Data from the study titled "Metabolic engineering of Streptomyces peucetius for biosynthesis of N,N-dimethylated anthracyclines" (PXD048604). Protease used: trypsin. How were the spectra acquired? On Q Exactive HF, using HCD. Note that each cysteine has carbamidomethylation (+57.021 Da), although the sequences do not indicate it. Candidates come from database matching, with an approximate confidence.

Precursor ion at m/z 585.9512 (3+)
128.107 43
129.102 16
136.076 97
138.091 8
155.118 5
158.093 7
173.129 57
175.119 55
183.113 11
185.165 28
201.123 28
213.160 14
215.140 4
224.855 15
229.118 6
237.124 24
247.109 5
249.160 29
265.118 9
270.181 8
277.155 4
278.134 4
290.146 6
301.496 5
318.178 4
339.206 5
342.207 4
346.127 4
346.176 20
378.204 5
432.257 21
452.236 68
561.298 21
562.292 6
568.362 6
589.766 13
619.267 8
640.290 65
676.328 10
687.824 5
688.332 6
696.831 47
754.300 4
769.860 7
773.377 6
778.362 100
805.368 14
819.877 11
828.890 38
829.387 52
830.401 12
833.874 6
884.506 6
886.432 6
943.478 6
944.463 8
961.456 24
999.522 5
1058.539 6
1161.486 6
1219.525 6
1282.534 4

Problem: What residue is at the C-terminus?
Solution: Residue: arginine (R).

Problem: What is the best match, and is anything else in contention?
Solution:
1. VTYLTCDARDEASVR (confidence 99%)

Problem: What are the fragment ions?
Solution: 778.362 is y13(2+); 136.076 is imm. Y; 452.236 is y8(2+); 640.290 is y11(2+); 173.129 is a2; 175.119 is y1; 829.387 is y14(2+) iso1; 696.831 is y12(2+); 828.890 is y14(2+); 249.160 is YL-CO internal; 201.123 is b2; 237.124 is TY-CO internal; 561.298 is y5; 432.257 is y4; 346.176 is b3-H2O; 589.766 is y10(2+); 183.113 is b2-H2O; 819.877 is y14-H2O(2+); 676.328 is y6; 265.118 is TY internal; 158.093 is y1-NH3; 688.332 is y12-H2O(2+) iso1; 886.432 is y8-NH3; 687.824 is y12-H2O(2+); 247.109 is TY-H2O internal; 378.204 is TYL internal; 277.155 is YL internal; 215.140 is LT internal

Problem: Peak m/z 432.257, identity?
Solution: The signal at m/z 432.257 is annotated y4: the last 4 residues (ASVR), charge 1+.